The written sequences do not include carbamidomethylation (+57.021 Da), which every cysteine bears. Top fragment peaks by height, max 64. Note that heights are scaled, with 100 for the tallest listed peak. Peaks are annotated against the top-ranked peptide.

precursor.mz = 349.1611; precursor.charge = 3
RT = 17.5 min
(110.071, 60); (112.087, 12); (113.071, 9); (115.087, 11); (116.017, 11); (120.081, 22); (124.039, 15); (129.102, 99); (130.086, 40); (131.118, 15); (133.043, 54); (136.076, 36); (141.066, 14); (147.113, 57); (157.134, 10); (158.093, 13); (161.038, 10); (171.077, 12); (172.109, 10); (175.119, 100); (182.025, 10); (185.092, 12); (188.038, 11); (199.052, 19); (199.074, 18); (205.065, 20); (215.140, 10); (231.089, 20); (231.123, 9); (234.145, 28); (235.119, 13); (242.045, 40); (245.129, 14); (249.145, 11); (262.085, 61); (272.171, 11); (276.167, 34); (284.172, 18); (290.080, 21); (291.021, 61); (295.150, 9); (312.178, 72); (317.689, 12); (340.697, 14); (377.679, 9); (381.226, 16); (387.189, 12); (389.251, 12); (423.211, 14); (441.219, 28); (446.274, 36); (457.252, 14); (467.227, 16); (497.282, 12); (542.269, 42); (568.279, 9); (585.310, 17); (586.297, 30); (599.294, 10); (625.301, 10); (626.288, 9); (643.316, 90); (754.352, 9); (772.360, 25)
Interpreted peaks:
175.119,y1
312.178,y2
441.219,y3
542.269,y4
643.316,y5
772.360,y6
158.093,y1-NH3
295.150,y2-NH3
423.211,y3-H2O
625.301,y5-H2O
626.288,y5-NH3
754.352,y6-H2O
377.679,y6-H2O²⁺
110.071,Imm-H
112.087,Imm-R-NH3
133.043,Imm-C(cam)
Ranking:
  ICETTEHR (confident, 99%)
Modified residues: only the fixed ones; Mass error: -4.2 ppm; Matched intensity: 35%; Protein match: Asparagine--tRNA ligase, cytoplasmic (A0A8R2AHG8); Observed mass: 1044.461 Da

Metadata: Sample origin: Bombyx mori. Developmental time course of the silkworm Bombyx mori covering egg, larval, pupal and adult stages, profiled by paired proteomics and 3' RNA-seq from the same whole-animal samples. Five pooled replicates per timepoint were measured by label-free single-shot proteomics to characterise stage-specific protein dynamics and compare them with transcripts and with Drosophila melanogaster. Sample conditions: material: whole animal; time: egg, freshly laid (white); stage: egg. Digestion was done with trypsin. Run on Orbitrap Exploris 480, fragmented with HCD.